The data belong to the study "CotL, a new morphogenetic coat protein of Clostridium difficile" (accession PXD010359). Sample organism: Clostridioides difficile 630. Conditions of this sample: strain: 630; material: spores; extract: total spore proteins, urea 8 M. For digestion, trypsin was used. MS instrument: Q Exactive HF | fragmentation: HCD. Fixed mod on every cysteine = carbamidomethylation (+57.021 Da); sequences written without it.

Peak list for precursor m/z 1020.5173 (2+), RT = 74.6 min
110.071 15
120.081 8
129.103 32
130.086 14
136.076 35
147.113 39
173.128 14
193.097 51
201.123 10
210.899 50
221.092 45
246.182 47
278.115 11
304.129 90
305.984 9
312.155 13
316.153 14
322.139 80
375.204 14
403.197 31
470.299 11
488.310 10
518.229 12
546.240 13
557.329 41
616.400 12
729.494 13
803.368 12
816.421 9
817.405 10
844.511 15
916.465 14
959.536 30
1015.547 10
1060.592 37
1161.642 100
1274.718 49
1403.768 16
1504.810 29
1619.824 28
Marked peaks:
147.113 y1
246.182 y2
488.310 y4
616.400 y5
729.494 y6
844.511 y7
959.536 y8
1060.592 y9
1161.642 y10
1274.718 y11
1403.768 y12
1504.810 y13
1619.824 y14
221.092 b2
322.139 b3
129.103 y1-H2O
130.086 y1-NH3
470.299 y4-H2O
304.129 b3-H2O
403.197 b4-H2O
518.229 b5-H2O
193.097 a2
173.128 int TV-CO
201.123 int TV
316.153 int TVD
136.076 imm(Y)
Candidate peptides:
1) GYTVDTELTTDDLKEIVK	0.90
Modifications: none
Chemical formula: C89H146N20O34
Explained intensity: 79%
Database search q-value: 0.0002
Protein: Pyruvate, phosphate dikinase (ppdK, Q181Z4)
Residues: 165-182
Organism: Clostridioides difficile
Precursor neutral mass: 2039.020 Da
Stretches of unproven order: G1-Y2, E15-I16